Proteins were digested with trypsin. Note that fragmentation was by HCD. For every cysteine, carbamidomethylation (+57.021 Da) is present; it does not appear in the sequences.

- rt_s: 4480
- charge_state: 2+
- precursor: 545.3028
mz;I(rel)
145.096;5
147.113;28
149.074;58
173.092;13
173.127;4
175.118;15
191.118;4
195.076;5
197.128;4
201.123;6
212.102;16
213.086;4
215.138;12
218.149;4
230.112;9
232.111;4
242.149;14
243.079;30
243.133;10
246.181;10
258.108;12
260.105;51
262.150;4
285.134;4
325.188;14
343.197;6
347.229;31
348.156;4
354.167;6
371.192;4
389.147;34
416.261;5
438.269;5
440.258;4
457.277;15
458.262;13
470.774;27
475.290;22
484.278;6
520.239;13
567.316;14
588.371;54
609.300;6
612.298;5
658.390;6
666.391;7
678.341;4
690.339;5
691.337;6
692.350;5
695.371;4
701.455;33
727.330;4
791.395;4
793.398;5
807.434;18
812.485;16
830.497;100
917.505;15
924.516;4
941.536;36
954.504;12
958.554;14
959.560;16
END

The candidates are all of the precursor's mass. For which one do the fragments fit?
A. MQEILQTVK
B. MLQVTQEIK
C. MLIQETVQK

Option A, MQEILQTVK. Matches (b and y ions) = 10 for A, 2 for B and 3 for C.

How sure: 99%
Peak annotations: 147.113 y1+ | 246.181 y2+ | 347.229 y3+ | 475.290 y4+ | 588.371 y5+ | 701.455 y6+ | 830.497 y7+ | 958.554 y8+ | 260.105 b2+ | 389.147 b3+ | 457.277 y4-H2O+ | 458.262 y4-NH3+ | 812.485 y7-H2O+ | 941.536 y8-NH3+ | 470.774 y8-H2O++ | 243.079 b2-NH3+ | 232.111 a2+ | 173.127 internal-TV-CO | 201.123 internal-TV | 212.102 internal-QT-H2O | 215.138 internal-EI-CO | 230.112 internal-QT | 242.149 internal-LQ | 243.133 internal-EI | 258.108 internal-QE | 325.188 internal-LQT-H2O | 343.197 internal-LQT | 371.192 internal-QEI | 484.278 internal-QEIL | 959.560 y8+ iso1